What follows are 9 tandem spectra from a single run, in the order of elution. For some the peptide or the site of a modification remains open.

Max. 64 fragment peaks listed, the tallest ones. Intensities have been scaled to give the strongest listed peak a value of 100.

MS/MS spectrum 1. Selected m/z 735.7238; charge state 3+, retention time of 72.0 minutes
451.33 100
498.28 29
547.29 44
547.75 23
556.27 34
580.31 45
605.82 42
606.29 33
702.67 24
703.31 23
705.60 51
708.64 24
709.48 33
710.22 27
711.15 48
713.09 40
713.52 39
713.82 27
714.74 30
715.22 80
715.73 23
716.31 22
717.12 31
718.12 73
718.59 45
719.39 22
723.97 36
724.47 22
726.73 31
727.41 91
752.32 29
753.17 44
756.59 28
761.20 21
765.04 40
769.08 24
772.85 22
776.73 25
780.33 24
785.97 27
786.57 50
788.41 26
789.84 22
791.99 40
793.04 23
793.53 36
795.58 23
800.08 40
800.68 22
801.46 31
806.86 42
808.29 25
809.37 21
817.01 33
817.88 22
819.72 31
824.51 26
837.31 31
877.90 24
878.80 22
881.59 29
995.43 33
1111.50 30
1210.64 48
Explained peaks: 451.33 y1 | 580.31 y2 | 752.32 y4 | 881.59 y5 | 995.43 y6 | 498.28 y6++ | 837.31 y12++ | 1111.50 b7 | 556.27 b7++ | 1210.64 b8 | 605.82 b8++ | 727.41 b10++ | 877.90 b13++
Sequences that fit:
* [TMTpro]-NLTVDTYVNEN[Deamidated]GEK[TMTpro] | fairly high

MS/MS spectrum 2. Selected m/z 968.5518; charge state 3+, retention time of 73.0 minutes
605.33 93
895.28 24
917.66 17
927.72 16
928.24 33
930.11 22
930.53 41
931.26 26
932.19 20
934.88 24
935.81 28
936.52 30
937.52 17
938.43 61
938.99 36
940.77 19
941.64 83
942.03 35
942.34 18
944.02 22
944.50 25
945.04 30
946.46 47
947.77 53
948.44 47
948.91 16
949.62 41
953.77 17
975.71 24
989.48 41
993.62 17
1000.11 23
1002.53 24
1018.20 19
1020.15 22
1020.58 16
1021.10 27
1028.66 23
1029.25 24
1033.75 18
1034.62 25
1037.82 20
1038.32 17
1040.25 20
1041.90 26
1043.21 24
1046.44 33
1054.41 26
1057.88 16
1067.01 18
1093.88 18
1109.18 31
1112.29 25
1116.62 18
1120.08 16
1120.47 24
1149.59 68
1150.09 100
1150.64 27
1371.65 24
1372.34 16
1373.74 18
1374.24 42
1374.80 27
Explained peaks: 605.33 y3 | 1037.82 y4 | 1150.09 b15++ | 944.50 b7-H2O
Sequences that fit:
* [TMTpro]-ASQGISNNLAWYQQK[TMTpro]PGK[TMTpro] isolated at M+1 | low

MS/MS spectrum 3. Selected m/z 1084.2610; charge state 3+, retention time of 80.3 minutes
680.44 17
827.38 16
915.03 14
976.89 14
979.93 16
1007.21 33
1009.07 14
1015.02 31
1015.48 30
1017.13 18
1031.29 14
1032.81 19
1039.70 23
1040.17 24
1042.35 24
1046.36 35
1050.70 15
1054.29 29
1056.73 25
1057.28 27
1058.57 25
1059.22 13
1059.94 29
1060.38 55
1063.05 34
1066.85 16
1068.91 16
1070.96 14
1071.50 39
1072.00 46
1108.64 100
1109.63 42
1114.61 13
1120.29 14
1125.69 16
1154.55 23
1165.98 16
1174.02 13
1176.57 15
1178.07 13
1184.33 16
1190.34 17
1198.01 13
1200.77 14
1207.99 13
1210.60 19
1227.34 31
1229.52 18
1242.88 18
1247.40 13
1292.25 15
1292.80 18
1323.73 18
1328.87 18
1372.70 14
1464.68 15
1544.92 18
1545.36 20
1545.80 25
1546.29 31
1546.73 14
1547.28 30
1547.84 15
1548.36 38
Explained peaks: 680.44 y3 | 827.38 y4 | 1108.64 y7 | 1292.80 y9 | 1015.02 b13++ | 1072.00 b14++ | 1120.29 b15++ | 1176.57 b16++ | 1109.63 y7 isotope
Sequences that fit:
* [TMTpro]-K[TMTpro]GDTFSC[Carbamidomethyl]MVGHEALPLAFTQK[TMTpro] isolated at M+1 | medium

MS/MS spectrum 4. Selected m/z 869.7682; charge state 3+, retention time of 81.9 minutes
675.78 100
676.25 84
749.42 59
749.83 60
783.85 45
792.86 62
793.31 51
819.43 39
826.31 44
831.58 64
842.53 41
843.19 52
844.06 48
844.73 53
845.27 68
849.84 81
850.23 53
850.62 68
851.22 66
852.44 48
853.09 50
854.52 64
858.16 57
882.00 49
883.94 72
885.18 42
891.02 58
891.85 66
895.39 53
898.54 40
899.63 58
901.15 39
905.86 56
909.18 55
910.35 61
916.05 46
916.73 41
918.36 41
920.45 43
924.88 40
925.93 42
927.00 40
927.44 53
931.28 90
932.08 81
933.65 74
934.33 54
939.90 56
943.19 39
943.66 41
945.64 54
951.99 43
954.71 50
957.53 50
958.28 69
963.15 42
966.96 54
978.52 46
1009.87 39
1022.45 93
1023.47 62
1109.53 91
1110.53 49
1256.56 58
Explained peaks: 826.31 y6 | 1022.45 y8 | 1109.53 y9 | 1256.56 y10 | 819.43 b4 | 675.78 b10++ | 749.42 b11++ | 792.86 b12++ | 891.02 b14++ | 1023.47 y8 isotope | 1110.53 y9 isotope
Sequences that fit:
* [TMTpro]-THLYVC[Carbamidomethyl]GSGAFSPVC[Carbamidomethyl]TYLNR isolated at M+1 | medium

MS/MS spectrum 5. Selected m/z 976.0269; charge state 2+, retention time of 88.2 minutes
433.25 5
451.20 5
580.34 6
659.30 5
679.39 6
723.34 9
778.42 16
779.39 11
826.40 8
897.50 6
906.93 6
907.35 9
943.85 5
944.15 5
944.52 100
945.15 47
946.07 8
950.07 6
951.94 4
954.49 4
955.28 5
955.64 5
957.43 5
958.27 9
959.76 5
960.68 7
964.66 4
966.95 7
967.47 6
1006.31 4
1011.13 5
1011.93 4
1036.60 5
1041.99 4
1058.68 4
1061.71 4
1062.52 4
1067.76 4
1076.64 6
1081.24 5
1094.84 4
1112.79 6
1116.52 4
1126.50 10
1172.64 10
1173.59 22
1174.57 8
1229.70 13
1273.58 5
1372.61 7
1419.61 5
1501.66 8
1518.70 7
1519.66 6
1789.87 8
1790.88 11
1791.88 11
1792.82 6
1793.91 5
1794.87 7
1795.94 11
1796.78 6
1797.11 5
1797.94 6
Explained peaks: 964.66 y8 | 1172.64 y10 | 433.25 b1 | 778.42 b4 | 897.50 b5-H2O | 1116.52 b7-NH3 | 1229.70 b8-NH3 | 958.27 a6
Sequences that fit:
* [TMTpro]-QVMDHAFLLLSSER isolated at M+1 | low

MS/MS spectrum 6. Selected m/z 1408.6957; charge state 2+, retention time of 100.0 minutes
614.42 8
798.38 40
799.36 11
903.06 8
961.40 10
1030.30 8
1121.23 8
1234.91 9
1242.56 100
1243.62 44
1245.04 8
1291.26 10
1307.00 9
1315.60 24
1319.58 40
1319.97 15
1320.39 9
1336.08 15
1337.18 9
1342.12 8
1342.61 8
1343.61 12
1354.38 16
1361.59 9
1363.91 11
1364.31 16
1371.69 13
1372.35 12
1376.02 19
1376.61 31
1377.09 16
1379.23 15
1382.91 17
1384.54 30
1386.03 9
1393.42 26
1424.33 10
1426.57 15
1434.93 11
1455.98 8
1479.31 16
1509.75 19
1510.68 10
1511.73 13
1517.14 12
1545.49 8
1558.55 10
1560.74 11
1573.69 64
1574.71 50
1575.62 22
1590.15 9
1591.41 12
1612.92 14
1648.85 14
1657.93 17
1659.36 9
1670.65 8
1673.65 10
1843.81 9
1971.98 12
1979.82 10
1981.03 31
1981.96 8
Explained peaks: 614.42 y2 | 798.38 y4 | 961.40 y5 | 1242.56 y8 | 1979.82 y13 | 1426.57 b9 | 1573.69 b10 | 1670.65 b11 | 1371.69 y9-H2O | 1545.49 a10 | 799.36 y4 isotope | 1243.62 y8 isotope | 1574.71 b10 isotope
Sequences that fit:
* [TMTpro]-AQM[Oxidation]GQPWC[Carbamidomethyl]FFPPSYPSYK[TMTpro] isolated at M+1 | medium

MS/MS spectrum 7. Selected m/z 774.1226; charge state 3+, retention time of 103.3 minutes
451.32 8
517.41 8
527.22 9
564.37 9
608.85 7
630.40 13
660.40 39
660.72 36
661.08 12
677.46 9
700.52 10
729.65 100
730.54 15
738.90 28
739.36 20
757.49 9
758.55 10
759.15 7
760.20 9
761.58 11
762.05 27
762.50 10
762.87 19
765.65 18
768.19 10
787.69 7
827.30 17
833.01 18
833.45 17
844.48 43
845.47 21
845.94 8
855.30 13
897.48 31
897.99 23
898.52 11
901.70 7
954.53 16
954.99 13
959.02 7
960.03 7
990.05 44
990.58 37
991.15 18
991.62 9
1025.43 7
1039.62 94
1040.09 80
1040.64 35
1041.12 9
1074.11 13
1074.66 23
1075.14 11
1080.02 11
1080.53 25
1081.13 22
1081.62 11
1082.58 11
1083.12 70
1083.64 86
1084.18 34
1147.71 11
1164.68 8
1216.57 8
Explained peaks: 527.22 y5 | 1216.57 y8 | 608.85 y8++ | 738.90 y10++ | 845.94 y12++ | 959.02 y14++ | 517.41 b2 | 630.40 b3 | 729.65 b4 | 844.48 b5 | 833.01 b9++ | 897.48 b10++ | 954.53 b11++ | 990.05 b12++ | 1039.62 b13++ | 1083.64 b14++ | 760.20 b8-H2O++ | 1074.11 b14-H2O++ | 768.19 p-H2O+++ | 730.54 b4 isotope | 845.47 b5 isotope
Sequences that fit:
* [TMTpro]-VLLVDFLK[TMTpro]QENAVSH | high

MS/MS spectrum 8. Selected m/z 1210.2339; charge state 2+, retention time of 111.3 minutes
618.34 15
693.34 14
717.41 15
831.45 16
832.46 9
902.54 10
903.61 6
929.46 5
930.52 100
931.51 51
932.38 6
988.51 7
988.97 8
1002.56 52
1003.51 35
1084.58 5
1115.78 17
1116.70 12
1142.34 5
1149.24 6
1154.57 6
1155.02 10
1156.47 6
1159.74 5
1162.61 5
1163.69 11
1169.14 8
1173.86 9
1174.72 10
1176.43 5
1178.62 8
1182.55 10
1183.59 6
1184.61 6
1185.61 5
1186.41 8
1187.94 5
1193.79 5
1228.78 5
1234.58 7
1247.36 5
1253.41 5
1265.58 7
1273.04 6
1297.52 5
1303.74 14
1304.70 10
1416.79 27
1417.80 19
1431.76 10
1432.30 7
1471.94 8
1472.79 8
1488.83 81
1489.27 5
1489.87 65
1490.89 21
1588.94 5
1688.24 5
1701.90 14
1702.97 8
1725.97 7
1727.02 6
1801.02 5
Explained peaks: 693.34 y3 | 1002.56 y6 | 1115.78 y7 | 1228.78 y8 | 1488.83 y10 | 1701.90 y13 | 1801.02 y14 | 618.34 b3 | 717.41 b4 | 831.45 b6 | 930.52 b7 | 1303.74 b10 | 1416.79 b11 | 1725.97 b14 | 1471.94 y10-NH3 | 902.54 a7 | 1162.61 a9 | 832.46 b6 isotope | 931.51 b7 isotope | 1003.51 y6 isotope | 1116.70 y7 isotope | 1304.70 b10 isotope | 1417.80 b11 isotope | 1472.79 y10-NH3 isotope | 1702.97 y13 isotope | 1727.02 b14 isotope
Sequences that fit:
* [TMTpro]-IAEVGGVPYLLPLVNQK[TMTpro] isolated at M+1 | high

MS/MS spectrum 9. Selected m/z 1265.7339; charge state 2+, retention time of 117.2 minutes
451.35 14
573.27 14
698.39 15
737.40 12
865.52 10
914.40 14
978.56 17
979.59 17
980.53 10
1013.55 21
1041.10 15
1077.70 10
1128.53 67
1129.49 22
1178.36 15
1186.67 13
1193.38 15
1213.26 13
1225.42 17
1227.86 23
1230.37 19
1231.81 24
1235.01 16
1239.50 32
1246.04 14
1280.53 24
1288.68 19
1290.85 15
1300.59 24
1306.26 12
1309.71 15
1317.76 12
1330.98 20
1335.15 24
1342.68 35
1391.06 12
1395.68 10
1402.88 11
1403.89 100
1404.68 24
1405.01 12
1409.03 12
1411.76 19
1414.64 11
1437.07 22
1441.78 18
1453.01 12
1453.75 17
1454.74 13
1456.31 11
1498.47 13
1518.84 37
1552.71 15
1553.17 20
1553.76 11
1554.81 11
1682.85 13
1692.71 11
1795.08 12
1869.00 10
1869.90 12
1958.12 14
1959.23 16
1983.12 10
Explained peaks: -
Sequences that fit: no peptide assigned

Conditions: Sampled organism(s): Macaca mulatta. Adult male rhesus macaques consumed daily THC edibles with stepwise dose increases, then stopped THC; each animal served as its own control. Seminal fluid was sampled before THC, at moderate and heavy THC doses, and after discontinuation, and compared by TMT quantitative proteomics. Sample details: run type: fraction series; material: seminal fluid; mixed conditions: pre-THC, moderate THC, heavy THC and post-discontinuation samples plus pooled reference. Cleaved with trypsin. The data come from Orbitrap Fusion. Low-resolution MS/MS; allow 0.5 m/z on fragment masses.